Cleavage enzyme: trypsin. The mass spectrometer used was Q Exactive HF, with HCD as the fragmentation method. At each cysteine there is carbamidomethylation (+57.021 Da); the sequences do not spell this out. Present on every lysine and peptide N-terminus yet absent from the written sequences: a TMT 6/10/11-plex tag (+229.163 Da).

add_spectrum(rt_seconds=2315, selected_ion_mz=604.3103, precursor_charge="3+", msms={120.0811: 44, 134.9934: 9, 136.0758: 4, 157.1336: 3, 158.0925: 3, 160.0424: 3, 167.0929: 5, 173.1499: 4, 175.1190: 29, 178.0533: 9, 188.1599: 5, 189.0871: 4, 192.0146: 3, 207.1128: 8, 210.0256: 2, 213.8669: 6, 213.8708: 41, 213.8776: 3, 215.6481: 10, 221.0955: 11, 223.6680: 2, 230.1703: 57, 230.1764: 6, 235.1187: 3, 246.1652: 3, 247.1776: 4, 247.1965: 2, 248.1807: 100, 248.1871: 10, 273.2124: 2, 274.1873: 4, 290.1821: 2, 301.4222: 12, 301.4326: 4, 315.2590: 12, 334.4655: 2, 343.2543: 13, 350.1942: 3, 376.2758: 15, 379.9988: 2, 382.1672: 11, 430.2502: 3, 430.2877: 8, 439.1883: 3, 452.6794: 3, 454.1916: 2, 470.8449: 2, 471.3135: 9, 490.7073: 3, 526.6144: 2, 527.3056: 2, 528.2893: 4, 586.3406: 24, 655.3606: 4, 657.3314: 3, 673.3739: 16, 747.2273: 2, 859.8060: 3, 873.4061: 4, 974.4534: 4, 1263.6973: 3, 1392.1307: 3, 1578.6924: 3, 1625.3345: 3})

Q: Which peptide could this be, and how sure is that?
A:
1) IQDSFTSEEDRVR, 99%

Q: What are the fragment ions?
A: 120.0811 immonium F, 158.0925 y1-NH3, 175.1190 y1, 215.6481 y3^2, 230.1703 whole tag, 274.1873 y2, 315.2590 a1, 343.2543 b1, 430.2877 y3, 471.3135 b2, 527.3056 y4-H2O, 528.2893 y4-NH3, 586.3406 b3, 655.3606 b4-H2O, 657.3314 y5-NH3, 673.3739 b4, 873.4061 y7-NH3, 974.4534 y8-NH3

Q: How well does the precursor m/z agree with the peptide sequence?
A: The mass error is +1.7 ppm, as the calculated m/z is 604.3093.